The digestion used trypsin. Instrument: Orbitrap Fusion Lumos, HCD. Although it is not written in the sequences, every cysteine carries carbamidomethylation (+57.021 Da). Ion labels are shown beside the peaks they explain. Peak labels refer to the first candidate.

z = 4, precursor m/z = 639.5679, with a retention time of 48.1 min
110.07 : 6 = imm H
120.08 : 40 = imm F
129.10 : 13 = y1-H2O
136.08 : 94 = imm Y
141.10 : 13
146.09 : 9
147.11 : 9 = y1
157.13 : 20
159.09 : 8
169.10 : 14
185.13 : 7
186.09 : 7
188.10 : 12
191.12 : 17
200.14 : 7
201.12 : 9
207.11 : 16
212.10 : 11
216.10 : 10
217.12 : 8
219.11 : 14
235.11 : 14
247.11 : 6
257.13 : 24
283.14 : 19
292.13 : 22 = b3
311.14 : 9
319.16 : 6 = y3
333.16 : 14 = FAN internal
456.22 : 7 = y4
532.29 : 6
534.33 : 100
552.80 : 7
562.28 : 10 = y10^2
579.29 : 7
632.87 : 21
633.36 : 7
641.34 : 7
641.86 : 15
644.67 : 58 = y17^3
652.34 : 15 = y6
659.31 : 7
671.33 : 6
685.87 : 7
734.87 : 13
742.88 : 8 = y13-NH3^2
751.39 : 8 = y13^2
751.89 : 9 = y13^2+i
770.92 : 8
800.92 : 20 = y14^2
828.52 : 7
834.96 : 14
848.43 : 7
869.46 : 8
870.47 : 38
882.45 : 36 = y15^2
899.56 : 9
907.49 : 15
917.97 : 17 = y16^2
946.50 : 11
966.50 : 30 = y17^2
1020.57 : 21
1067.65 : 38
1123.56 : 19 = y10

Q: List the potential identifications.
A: GAYFANPAYVQIHPTCIPVHGDK (confidence 99%)

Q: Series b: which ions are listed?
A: b3.

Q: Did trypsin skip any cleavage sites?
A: None present.